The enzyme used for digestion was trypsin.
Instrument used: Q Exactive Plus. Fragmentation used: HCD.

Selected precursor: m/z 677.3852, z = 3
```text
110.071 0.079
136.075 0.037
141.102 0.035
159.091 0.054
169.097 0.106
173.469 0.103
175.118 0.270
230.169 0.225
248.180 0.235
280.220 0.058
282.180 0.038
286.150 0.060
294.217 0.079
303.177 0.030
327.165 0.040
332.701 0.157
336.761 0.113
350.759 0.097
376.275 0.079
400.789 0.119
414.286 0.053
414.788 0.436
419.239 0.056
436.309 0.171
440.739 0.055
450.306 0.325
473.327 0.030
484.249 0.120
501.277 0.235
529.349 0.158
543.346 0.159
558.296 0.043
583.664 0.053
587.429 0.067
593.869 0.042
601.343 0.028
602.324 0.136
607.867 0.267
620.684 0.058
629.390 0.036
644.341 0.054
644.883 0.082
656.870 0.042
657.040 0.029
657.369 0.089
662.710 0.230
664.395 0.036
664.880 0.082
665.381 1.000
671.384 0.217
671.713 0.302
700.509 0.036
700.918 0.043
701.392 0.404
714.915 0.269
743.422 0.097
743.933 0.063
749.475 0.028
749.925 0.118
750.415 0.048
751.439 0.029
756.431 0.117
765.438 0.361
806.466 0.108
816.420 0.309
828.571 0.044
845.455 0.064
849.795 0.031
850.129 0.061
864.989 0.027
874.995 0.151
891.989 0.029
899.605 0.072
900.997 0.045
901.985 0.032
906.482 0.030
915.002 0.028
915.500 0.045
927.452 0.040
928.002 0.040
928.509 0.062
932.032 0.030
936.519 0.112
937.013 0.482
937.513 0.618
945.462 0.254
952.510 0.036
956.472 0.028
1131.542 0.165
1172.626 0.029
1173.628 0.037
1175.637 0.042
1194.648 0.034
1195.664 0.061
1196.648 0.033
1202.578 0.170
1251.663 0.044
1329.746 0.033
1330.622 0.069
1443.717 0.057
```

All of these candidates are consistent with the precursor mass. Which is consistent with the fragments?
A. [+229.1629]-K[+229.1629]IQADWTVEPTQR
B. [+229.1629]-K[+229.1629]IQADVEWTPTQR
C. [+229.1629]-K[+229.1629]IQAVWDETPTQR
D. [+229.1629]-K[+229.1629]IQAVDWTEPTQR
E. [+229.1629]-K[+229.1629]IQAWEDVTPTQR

The answer is E.

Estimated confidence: confident
Ions assigned: 175.118 -> y1, 303.177 -> y2, 501.277 -> y4, 602.324 -> y5, 701.392 -> y6, 816.420 -> y7, 945.462 -> y8, 1131.542 -> y9, 1202.578 -> y10, 1443.717 -> y12, 587.429 -> b1, 294.217 -> b1^2+, 700.509 -> b2, 350.759 -> b2^2+, 828.571 -> b3, 414.788 -> b3^2+, 899.605 -> b4, 450.306 -> b4^2+, 543.346 -> b5^2+, 607.867 -> b6^2+, 1329.746 -> b7, 665.381 -> b7^2+, 714.915 -> b8^2+, 765.438 -> b9^2+, 928.509 -> b12^2+, 286.150 -> y2-NH3, 484.249 -> y4-NH3, 927.452 -> y8-H2O, 656.870 -> b7-NH3^2+, 756.431 -> b9-H2O^2+, 671.384 -> p-H2O^3+, 671.713 -> p-NH3^3+, 327.165 -> internal-PTQ, 159.091 -> W immonium, 230.169 -> intact tag